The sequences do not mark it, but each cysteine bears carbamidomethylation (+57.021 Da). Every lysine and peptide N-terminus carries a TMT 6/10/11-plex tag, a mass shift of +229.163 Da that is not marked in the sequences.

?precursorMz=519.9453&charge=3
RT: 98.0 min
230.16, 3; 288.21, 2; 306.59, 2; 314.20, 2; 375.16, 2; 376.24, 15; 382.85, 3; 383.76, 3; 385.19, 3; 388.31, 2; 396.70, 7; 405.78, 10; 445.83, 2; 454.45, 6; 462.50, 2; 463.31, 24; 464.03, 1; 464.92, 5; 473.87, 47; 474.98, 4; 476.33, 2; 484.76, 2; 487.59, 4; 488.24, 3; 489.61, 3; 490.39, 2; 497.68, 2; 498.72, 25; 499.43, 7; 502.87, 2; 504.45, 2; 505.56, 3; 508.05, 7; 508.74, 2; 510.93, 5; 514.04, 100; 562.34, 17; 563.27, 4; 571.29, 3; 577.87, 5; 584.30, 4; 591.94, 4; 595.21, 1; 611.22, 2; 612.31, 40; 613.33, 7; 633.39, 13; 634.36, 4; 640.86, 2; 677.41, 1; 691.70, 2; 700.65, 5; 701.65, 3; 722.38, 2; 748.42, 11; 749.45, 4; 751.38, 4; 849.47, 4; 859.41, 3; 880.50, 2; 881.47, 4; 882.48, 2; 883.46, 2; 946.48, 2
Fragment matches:
y1	376.24
b5 2+	405.78
b6 2+	463.31
y6 2+	473.87
b7 2+	498.72
parent-H2O 3+	514.04
y2	562.34
y2 isotope	563.27
a3	584.30
b8 2+	591.94
b3	612.31
b3 isotope	613.33
y3	633.39
y3 isotope	634.36
y4	748.42
y4 isotope	749.45
y5	849.47
y6	946.48
Candidate sequences:
#1 MNHPTDAWK (near certain)
Modified residues: only the fixed ones
Theoretical neutral mass: 1556.8175 Da
Error: -2.2 ppm
Intensity explained: 70%
Cleavages seen: 6 of 8
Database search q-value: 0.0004
Source protein: Clathrin heavy chain 1 (Cltc, P11442)
Protein's organism: Rattus norvegicus
Measured neutral mass: 1556.814 Da
Termini: one end was not made by the enzyme

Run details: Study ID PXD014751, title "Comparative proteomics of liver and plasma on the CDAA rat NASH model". The sample under study is from Rattus norvegicus. Experimental condition: strain: Han Wistar (RjHan:WI); time: 12 weeks on diet; diet: CDAA and CSAA animals mixed in one TMT plex. Digested with trypsin. Mass spectrometer Orbitrap Fusion Lumos, fragmentation CID. Fragment m/z values are accurate only to about 0.5.